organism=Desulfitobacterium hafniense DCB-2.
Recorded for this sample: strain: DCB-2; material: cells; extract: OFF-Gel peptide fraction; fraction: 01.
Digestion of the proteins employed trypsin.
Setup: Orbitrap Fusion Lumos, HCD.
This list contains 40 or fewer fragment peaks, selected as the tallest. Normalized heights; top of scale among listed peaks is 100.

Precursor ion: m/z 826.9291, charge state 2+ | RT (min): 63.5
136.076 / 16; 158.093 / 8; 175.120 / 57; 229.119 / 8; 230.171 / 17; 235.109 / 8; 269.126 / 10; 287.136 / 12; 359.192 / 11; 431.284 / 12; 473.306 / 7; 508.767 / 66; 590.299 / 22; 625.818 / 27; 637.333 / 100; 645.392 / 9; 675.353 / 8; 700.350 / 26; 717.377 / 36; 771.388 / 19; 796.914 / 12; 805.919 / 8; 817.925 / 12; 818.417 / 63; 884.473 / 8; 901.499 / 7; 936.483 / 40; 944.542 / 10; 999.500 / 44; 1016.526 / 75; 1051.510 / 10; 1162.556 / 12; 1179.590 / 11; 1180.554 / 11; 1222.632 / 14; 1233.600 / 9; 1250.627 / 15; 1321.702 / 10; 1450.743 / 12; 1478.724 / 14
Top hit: (tmt)-SREDAIDYAVER
Certainty: 0.99
Formula: C67[13C]4H114N19[15N]O25
Calculated monoisotopic mass: 1651.8369 Da
Matched intensity: 88%
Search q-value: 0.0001
From protein: Argininosuccinate synthase (argG, B8FWX2)
Residues: 150-161
Protein's organism: Desulfitobacterium hafniense
Neutral mass: 1651.844 Da
Residues whose order the peaks leave open: S1-R2, A5-I6
Matched peaks:
136.076 → imm. Y
158.093 → y1-NH3
175.120 → y1
229.119 → internal ID
230.171 → whole tag
235.109 → internal YA
287.136 → y2-NH3
473.306 → b2
508.767 → b7++
590.299 → b8++
625.818 → b9++
637.333 → y5
675.353 → b10++
700.350 → b4-NH3
717.377 → b4
771.388 → b5-NH3
817.925 → precursor-H2O++
818.417 → precursor-NH3++
884.473 → b6-NH3
901.499 → b6
936.483 → y8
999.500 → b7-NH3
1016.526 → b7
1051.510 → y9
1162.556 → b8-NH3
1179.590 → b8
1180.554 → y10
1222.632 → a9
1233.600 → b9-NH3
1250.627 → b9